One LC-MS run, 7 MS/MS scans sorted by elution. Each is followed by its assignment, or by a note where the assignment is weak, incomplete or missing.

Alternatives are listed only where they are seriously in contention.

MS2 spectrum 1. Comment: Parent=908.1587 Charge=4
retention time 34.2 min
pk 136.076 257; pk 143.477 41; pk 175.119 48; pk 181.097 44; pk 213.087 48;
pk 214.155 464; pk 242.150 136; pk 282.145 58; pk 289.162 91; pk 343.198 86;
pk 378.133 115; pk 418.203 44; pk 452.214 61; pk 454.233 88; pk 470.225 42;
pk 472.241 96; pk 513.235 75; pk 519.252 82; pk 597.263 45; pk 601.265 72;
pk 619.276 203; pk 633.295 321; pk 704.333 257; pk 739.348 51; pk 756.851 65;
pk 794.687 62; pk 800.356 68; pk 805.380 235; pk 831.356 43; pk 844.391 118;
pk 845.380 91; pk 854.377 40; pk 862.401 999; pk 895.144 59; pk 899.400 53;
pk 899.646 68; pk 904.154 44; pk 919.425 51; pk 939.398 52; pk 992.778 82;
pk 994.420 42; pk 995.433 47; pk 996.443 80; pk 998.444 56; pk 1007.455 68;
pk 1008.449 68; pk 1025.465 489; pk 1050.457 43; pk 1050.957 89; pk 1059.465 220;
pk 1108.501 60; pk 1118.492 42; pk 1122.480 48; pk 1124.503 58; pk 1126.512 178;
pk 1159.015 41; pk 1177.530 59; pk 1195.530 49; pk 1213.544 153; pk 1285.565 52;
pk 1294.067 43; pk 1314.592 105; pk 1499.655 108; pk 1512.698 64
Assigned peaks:
mz,ion
136.08,imm. Y
175.12,y1
213.09,PD internal
214.16,a2
242.15,b2
289.16,y2
343.20,b3
378.13,TEM[+15.9949] internal
418.20,y3
454.23,b4-H2O
472.24,b4
513.24,y9^2+
519.25,y4
601.27,b5-H2O
619.28,b5
633.30,y5
704.33,y6
756.85,y14^2+
805.38,y7
831.36,b7
844.39,y8-H2O
845.38,y8-NH3
862.40,y8
994.42,b8
995.43,b17^2+
1007.46,y9-H2O
1008.45,y9-H2O isotope
1025.47,y9
1050.46,b18-H2O^2+
1050.96,b18-NH3^2+
1059.47,b18^2+
1108.50,y10-H2O
1122.48,b9
1126.51,y10
1195.53,y11-H2O
1213.54,y11
1294.07,b23-H2O^2+
1314.59,y12
1512.70,y14
Candidates: {"[+57.0215]-ALTEM[+15.9949]PDYQAADERPNNQPTTSTYGTANTENR": 0.70}

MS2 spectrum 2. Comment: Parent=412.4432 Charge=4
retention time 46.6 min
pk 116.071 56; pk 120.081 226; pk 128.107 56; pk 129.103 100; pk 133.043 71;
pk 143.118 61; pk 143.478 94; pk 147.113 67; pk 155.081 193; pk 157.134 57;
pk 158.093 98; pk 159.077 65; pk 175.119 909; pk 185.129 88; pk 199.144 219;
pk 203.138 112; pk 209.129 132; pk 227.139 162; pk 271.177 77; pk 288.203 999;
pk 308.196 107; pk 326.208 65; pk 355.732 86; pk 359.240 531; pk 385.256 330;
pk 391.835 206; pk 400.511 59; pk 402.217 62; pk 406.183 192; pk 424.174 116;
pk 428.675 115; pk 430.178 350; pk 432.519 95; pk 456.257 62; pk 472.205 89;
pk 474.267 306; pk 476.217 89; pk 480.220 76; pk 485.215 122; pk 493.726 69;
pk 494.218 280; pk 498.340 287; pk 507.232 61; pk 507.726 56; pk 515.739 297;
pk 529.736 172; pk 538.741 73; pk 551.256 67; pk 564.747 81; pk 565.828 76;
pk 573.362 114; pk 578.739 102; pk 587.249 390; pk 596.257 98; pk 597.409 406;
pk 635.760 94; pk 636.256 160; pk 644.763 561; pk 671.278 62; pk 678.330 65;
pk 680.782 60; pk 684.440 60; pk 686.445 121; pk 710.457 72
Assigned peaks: -
Candidates: none found

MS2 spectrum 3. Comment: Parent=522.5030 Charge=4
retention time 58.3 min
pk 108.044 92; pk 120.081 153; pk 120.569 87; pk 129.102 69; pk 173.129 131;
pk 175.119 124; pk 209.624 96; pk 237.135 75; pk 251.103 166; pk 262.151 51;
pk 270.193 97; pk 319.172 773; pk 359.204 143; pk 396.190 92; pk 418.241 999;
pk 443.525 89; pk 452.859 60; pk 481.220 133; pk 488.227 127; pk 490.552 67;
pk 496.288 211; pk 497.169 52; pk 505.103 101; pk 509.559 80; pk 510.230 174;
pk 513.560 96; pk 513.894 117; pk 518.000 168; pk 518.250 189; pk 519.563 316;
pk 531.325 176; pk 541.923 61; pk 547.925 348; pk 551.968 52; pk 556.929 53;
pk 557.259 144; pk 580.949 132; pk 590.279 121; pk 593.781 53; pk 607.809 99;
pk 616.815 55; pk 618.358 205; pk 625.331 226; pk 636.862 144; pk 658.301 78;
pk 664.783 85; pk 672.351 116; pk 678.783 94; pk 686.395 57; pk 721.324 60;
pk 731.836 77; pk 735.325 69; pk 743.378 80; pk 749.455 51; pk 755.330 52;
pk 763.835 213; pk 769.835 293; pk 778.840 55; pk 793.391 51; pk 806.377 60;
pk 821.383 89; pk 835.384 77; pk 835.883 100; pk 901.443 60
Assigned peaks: -
Candidates: no reliable match

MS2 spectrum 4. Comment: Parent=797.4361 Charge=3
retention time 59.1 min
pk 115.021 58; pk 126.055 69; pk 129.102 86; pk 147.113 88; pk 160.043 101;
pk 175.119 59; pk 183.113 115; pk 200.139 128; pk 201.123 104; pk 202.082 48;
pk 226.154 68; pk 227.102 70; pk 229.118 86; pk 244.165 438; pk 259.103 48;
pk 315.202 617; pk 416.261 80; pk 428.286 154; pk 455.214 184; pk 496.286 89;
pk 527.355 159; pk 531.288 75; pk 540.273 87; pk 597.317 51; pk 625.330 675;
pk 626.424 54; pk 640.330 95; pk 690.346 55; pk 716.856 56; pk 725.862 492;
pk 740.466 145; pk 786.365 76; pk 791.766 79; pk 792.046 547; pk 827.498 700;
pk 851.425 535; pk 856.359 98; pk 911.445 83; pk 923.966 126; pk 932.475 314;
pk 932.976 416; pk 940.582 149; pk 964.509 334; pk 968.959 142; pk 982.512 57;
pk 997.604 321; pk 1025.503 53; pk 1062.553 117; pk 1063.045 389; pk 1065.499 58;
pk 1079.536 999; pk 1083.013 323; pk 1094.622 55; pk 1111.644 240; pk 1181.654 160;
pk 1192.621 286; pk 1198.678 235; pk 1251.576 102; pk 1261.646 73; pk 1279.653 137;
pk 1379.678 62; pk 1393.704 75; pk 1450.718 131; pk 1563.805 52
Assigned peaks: -
Candidates: unknown

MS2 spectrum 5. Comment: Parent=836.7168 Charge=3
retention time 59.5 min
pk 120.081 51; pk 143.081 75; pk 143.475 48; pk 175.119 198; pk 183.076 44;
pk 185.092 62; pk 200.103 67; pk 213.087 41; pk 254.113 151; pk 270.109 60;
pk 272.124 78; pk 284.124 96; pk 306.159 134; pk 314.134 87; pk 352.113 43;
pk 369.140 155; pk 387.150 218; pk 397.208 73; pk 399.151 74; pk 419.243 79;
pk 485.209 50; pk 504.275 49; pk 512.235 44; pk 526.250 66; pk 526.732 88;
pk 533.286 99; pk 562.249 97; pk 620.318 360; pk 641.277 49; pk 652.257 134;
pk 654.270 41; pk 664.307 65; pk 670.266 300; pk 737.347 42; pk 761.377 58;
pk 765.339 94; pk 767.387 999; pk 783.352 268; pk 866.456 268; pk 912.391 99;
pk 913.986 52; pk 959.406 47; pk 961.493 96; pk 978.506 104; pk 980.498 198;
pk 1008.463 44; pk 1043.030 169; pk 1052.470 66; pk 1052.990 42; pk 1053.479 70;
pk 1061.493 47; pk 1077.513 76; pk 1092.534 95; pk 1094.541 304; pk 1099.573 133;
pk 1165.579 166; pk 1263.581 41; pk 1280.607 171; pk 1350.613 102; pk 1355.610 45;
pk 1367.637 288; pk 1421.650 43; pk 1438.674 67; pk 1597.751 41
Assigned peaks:
mz,ion
120.08,imm. F
175.12,y1
185.09,DP-CO internal
213.09,DP internal
254.11,b2-H2O
272.12,b2
284.12,PDA internal
306.16,y2
369.14,b3-H2O
387.15,b3
397.21,PDAI internal
399.15,DPDA internal
419.24,y3
526.25,PDAIE internal
533.29,y4
620.32,y5
652.26,b6-H2O
670.27,b6
765.34,b7-H2O
767.39,y6
783.35,b7
866.46,y7
912.39,b8
980.50,y8
1052.99,y20-NH3^2+
1061.49,y20^2+
1077.51,y9-NH3
1094.54,y9
1165.58,y10
1263.58,y11-NH3
1280.61,y11
1350.61,y12-NH3
1367.64,y12
1421.65,y13-NH3
1438.67,y13
Candidates: {"[+42.0106]-TQDPDAIEGTASDANNVFSNLMR": 0.85}
Molecular formula: C103H162N30O41S
Share of listed intensity explained: 74%
Protein match: Condensin complex subunit dpy-26 (dpy-26, G5EGE9)
Residues whose order the peaks leave open: T1-Q2, P4-A6, G9-T10

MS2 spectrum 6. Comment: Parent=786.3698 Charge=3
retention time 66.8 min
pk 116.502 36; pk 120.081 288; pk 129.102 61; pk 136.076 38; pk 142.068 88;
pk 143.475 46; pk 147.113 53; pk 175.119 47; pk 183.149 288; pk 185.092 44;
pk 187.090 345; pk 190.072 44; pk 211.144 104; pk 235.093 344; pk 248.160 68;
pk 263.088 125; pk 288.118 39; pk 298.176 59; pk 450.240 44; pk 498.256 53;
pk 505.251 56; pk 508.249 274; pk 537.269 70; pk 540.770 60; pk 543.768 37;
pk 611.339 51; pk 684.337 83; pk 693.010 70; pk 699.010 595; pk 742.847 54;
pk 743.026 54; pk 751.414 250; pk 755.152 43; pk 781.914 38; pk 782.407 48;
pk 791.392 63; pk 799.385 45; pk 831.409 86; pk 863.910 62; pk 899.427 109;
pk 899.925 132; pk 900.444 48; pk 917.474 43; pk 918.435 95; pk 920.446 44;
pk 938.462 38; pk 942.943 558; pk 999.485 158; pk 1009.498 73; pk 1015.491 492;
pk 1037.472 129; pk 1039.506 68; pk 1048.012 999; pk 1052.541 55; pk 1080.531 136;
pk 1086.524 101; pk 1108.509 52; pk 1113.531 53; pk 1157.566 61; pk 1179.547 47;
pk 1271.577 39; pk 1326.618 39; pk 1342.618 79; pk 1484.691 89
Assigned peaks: -
Candidates: no confident match

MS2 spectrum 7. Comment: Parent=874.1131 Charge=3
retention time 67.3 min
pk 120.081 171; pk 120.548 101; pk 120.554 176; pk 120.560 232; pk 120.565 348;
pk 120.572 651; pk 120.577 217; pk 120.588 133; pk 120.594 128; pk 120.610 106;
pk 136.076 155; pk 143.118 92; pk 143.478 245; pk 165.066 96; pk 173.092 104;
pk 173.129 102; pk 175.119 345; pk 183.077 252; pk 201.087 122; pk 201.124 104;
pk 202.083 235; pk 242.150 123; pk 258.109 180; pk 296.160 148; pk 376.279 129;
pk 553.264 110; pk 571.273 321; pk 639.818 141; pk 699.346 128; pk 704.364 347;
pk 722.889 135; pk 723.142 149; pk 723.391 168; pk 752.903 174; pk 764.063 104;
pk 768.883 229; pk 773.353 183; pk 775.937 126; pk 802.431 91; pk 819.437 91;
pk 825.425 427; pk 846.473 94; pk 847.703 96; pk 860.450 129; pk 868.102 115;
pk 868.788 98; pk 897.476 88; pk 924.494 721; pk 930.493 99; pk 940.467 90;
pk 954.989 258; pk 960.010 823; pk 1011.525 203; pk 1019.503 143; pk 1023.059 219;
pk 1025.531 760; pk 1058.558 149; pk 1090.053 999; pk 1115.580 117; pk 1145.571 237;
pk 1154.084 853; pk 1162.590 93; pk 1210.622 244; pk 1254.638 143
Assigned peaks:
mz,ion
136.08,imm. Y
173.09,a2
173.13,SI-CO internal
175.12,y1
183.08,b2-H2O
201.09,b2
201.12,SI internal
242.15,IQ internal
258.11,QE internal
296.16,b3-H2O
553.26,b5-H2O
571.27,b5
704.36,y12^2+
768.88,y13^2+
773.35,b7
825.43,y14^2+
868.10,precursor-H2O^3+
924.49,y16^2+
960.01,y17^2+
1025.53,y18^2+
1090.05,y19^2+
1145.57,y20-NH3^2+
1154.08,y20^2+
1210.62,y21^2+
Candidates: {"[+42.0106]-ASIQEMAVVLEGAQC[+57.0215]IIGYRVDR": 0.35}

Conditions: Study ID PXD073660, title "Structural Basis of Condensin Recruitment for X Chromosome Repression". The biological source of the sample is Caenorhabditis elegans. The study asks how the C. elegans dosage compensation condensin IDC is recruited to the X chromosomes and identifies SDC-3 as an adaptor binding the DPY-27 elbow. Purified recombinant condensin IDC subcomplexes and SDC-3 fragments were cross-linked with BS3 and analysed by cross-linking mass spectrometry to support cryo-EM structural modelling. Experimental condition: treatment: BS3 cross-linking; dose: 0.5 mM BS3; extract: in-gel trypsin digest of cross-linked bands. The protease used was trypsin. Spectra were acquired on Orbitrap Ascend.